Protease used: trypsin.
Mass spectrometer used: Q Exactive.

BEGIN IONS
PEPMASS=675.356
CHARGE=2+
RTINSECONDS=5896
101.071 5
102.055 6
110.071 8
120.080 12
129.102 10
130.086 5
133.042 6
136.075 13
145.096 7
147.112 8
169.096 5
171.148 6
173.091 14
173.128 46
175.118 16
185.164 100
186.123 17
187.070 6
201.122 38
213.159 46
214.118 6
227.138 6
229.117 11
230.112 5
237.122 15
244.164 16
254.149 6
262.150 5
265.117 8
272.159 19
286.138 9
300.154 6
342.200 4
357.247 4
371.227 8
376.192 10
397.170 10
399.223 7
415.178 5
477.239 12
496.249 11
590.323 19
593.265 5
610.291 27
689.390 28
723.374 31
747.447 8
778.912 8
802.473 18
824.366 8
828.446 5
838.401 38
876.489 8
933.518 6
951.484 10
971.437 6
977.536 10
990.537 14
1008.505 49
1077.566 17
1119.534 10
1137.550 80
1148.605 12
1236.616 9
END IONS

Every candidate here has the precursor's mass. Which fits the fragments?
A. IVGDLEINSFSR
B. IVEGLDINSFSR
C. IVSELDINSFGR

B, sequence IVEGLDINSFSR. Number of matched b and y ions: 8 for A, 13 for B and 4 for C.

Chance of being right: 99%
Peak annotations: y1 at 175.118 | y2 at 262.150 | y4 at 496.249 | y5 at 610.291 | y6 at 723.374 | y7 at 838.401 | y8 at 951.484 | y9 at 1008.505 | y10 at 1137.550 | y11 at 1236.616 | b2 at 213.159 | b3 at 342.200 | b4 at 399.223 | y5-NH3 at 593.265 | y10-H2O at 1119.534 | a2 at 185.164 | a4 at 371.227 | internal EG at 187.070 | internal VE-CO at 201.122 | internal VE at 229.117 | internal VEG at 286.138 | internal EGL at 300.154 | internal EGLD at 415.178 | imm E at 102.055 | imm F at 120.080